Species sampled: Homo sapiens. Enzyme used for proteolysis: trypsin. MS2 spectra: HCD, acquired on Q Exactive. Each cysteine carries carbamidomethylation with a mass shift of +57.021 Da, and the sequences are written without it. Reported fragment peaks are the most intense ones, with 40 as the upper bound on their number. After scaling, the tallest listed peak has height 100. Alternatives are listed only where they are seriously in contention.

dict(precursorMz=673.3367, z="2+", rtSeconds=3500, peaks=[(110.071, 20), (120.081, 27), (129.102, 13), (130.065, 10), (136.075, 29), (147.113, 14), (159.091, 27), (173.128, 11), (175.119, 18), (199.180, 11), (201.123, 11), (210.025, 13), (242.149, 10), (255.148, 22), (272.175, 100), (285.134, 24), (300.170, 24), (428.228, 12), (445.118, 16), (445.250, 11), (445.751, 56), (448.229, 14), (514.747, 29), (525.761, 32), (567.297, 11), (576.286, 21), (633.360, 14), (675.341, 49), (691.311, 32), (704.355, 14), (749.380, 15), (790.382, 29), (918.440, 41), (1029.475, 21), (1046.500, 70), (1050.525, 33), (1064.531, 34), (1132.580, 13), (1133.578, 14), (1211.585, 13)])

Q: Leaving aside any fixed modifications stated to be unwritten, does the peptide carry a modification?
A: Nope.

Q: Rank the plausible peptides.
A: WIQQVDQSWR - near certain, 99%

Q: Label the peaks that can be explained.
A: 175.119 y1, 448.229 y3, 576.286 y4, 691.311 y5, 790.382 y6, 918.440 y7, 1046.500 y8, 300.170 b2, 428.228 b3, 1029.475 y8-NH3, 514.747 y8-H2O²⁺, 272.175 a2, 242.149 internal IQ, 159.091 imm. W

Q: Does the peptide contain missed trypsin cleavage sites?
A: No missed sites.

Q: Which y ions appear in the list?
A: y1, y3, y4, y5, y6, y7 and y8.

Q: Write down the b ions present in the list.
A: b2 and b3.